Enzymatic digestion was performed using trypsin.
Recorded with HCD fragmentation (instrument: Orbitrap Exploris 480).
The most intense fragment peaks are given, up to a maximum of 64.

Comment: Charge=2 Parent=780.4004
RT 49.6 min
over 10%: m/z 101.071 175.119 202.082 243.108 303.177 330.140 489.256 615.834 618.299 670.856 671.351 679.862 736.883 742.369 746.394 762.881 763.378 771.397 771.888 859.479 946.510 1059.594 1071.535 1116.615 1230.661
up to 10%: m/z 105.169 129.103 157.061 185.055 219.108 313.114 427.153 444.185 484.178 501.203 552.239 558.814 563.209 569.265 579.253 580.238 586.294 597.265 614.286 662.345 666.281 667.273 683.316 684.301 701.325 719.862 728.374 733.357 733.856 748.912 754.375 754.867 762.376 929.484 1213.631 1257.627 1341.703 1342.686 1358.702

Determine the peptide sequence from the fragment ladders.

Precursor m/z 780.4004, charge 2+, neutral mass 1558.786 Da.

y series read C-terminus first; origin at water plus a proton (19.018):
y1 175.119: +156.101 = R
y2 303.177: +128.058 = Q
y3 489.256: +186.079 = W
y4 618.299: +129.043 = E
y5 746.394: +128.095 = K
y6 859.479: +113.085 = L/I
y7 946.510: +87.031 = S
y8 1059.594: +113.084 = L/I
y9 1116.615: +57.021 = G
y10 1230.661: +114.046 = N
From the last y ion up to MH+: 329.13 = a gap of unknown composition

b ions: N-terminus first, starting mass one proton (1.007):
b2 202.082: +201.075 = tentatively N + S, order unknown
b3 330.140: +128.058 = Q
b4 444.185: +114.045 = N
b5 501.203: +57.018 = G
b6 614.286: +113.083 = L/I
b7 701.325: +87.039 = S
b? 1071.535: +370.210 = a gap of unknown composition
b? 1257.627: +186.092 = W
(MH+ - H2O) less the final b ion: 284.16 = tentatively Q + R, order unknown

Combined: [201.075]QNGLSLKEWQR. These steps give only the mass of each gap. I and L are not distinguished.

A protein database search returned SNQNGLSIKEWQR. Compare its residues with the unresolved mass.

SN weighs 201.075, for the gap of 201.075.
The whole peptide comes to 1558.785 Da, against 1558.786 measured.

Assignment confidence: almost certain, 99%
What each peak is: 101.07 (Imm-Q), 175.12 (y1), 185.06 (b2-NH3), 202.08 (b2), 243.11 (int NQ), 303.18 (y2), 313.11 (b3-NH3), 330.14 (b3), 427.15 (b4-NH3), 444.19 (b4), 484.18 (b5-NH3), 489.26 (y3), 501.20 (b5), 558.81 (y9++), 586.29 (a6), 597.27 (b6-NH3), 614.29 (b6), 615.83 (y10++), 618.30 (y4), 670.86 (y11-H2O++), 671.35 (y11-NH3++), 679.86 (y11++), 683.32 (b7-H2O), 684.30 (b7-NH3), 701.33 (b7), 736.88 (y12++), 746.39 (y5), 771.40 (precursor-H2O++), 771.89 (precursor-NH3++), 859.48 (y6), 929.48 (y7-NH3), 946.51 (y7), 1059.59 (y8), 1071.54 (b10), 1116.62 (y9), 1213.63 (y10-NH3), 1230.66 (y10), 1257.63 (b11)